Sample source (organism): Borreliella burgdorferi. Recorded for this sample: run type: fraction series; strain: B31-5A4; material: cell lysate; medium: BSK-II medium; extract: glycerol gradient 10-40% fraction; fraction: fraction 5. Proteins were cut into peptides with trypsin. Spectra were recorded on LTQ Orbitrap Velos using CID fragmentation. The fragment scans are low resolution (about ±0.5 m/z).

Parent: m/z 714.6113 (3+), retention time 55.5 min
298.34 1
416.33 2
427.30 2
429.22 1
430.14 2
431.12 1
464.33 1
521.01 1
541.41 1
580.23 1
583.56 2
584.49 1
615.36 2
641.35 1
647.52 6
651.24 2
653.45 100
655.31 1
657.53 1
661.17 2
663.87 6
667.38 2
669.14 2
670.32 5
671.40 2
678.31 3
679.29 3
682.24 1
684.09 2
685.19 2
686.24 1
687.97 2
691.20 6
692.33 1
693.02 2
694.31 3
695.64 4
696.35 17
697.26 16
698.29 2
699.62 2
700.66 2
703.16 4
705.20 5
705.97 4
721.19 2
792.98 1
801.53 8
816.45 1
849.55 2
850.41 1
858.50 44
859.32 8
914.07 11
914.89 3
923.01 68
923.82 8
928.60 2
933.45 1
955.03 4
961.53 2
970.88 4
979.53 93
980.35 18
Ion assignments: 427.30 [b4], 430.14 [y7 2+], 653.45 [y15 3+], 663.87 [y10 2+], 705.20 [y6-NH3], 801.53 [y12 2+], 858.50 [y13 2+], 914.07 [y14-H2O 2+], 923.01 [y14 2+], 955.03 [b15 2+], 979.53 [y15 2+]
Assignment: ALLENC[Carbamidomethyl]DC[Carbamidomethyl]FC[Carbamidomethyl]HDEN[Deamidated]ESK
Confidence in the match: 90%
Modified residues: carbamidomethylation on C6, carbamidomethylation on C8, carbamidomethylation on C10 and deamidation on N14
Molecular formula: C85H128N24O35S3
Precursor mass error: -0.7 ppm
Matched intensity: 67%
Bond coverage: 7 of 16
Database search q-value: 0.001
Protein match: Neutrophil activating protein A (NapA) (napA, O51633)
Residues: 155-171
Observed mass: 2140.812 Da
Order not shown by the fragments: A1-L2, C6-D7, C8-C10, H11-E15, S16-K17